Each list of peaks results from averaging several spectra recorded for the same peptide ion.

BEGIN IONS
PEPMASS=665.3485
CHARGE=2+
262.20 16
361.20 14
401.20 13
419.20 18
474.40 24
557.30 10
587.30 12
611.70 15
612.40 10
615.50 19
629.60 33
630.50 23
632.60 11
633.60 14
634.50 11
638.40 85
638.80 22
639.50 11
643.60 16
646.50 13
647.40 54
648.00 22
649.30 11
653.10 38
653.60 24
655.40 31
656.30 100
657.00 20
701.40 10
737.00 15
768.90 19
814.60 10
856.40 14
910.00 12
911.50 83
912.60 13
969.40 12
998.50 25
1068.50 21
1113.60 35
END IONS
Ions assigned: {"262.20": "y2+", "361.20": "y3+", "474.40": "y4+", "587.30": "y5+", "701.40": "y6+", "814.60": "y7+", "911.50": "y8+", "998.50": "y9+", "1113.60": "y10+", "557.30": "y10++", "419.20": "b4+", "856.40": "b8+", "969.40": "b9+", "1068.50": "b10+", "401.20": "b4-H2O+", "656.30": "p-H2O++", "912.60": "y8+ isotope"}
Potential peptides: {"DTDSPLNILVDK": "confident, 99%"}
Mods: none
Share of listed intensity explained: 45%
Protein: GYF domain-containing protein mpd2 (mpd2, O36025)
Taxon: Schizosaccharomyces pombe
Stretches of unproven order: D1-T2, D11-K12

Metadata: Source organism: Schizosaccharomyces pombe. Frag. method: CID. The fragment scans are low resolution (about ±0.5 m/z).